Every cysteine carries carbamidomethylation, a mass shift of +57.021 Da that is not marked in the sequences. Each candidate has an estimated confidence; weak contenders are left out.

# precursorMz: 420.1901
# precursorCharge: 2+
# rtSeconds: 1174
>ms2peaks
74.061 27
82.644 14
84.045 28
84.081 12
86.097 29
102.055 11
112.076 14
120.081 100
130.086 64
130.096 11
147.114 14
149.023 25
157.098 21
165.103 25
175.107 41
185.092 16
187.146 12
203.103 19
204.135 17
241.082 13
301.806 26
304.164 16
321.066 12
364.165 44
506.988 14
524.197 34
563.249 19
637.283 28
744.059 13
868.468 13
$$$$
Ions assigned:
147.114: y1
204.135: y2
364.165: y3
524.197: y4
637.283: y5
203.103: b2
130.086: y1-NH3
185.092: b2-H2O
74.061: a1
175.107: a2
84.081: immonium K-NH3
86.097: immonium L/I
Match: TTLCCGK, secure, 99%
Theoretical neutral mass: 838.3677 Da
Error: -2.5 ppm
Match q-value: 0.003
Peptide ends: one end was not made by the enzyme

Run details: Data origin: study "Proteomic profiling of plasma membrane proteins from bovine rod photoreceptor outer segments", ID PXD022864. Organisms in this study: Bos taurus and Mus musculus. The sample: material: retina serial section; section number: 2. Enzyme: trypsin. How were the spectra acquired? On Q Exactive HF, using HCD.